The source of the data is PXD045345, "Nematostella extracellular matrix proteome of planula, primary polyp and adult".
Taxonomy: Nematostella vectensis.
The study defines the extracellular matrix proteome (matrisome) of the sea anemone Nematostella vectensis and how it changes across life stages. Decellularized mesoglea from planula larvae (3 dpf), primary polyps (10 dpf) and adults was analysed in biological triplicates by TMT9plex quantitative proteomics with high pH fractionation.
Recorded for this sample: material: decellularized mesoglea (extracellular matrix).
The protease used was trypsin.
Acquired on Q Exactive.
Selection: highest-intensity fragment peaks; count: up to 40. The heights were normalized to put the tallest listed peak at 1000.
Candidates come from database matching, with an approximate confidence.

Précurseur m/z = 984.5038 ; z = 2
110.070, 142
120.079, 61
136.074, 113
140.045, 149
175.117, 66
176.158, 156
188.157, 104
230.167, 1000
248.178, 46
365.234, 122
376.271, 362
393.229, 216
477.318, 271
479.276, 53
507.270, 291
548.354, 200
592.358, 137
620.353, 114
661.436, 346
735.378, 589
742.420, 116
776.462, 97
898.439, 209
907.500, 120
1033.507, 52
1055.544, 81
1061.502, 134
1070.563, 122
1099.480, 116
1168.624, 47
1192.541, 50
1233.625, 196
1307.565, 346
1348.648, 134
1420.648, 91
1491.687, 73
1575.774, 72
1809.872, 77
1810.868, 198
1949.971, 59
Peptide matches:
#1 [TMT6plex]-YNIDYYMDLATK[TMT6plex]	0.99
Modified residues: a TMT 6/10/11-plex tag on the N-terminus and a TMT 6/10/11-plex tag on K12
Intensity explained: 80%
Bonds covered: 11 of 11
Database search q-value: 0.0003
Source protein: Pyruvate carboxylase (NEMVEDRAFT_v1g159334, A7RIZ0)
Species: Nematostella vectensis
Order taken from the database: none
Annotated peaks:
110.070, 142 <unassigned>
120.079, 61 <unassigned>
136.074, 113 <imm Y>
140.045, 149 <unassigned>
175.117, 66 <unassigned>
176.158, 156 <unassigned>
188.157, 104 <unassigned>
230.167, 1000 <intact tag>
248.178, 46 <unassigned>
365.234, 122 <a1+>
376.271, 362 <y1+>
393.229, 216 <b1+>
477.318, 271 <y2+>
479.276, 53 <a2+>
507.270, 291 <b2+>
548.354, 200 <y3+>
592.358, 137 <a3+>
620.353, 114 <b3+>
661.436, 346 <y4+>
735.378, 589 <b4+>
742.420, 116 <unassigned>
776.462, 97 <y5+>
898.439, 209 <b5+>
907.500, 120 <y6+>
1033.507, 52 <a6+>
1055.544, 81 <unassigned>
1061.502, 134 <b6+>
1070.563, 122 <y7+>
1099.480, 116 <unassigned>
1168.624, 47 <unassigned>
1192.541, 50 <b7+>
1233.625, 196 <y8+>
1307.565, 346 <b8+>
1348.648, 134 <y9+>
1420.648, 91 <b9+>
1491.687, 73 <b10+>
1575.774, 72 <y11+>
1809.872, 77 <unassigned>
1810.868, 198 <unassigned>
1949.971, 59 <unassigned>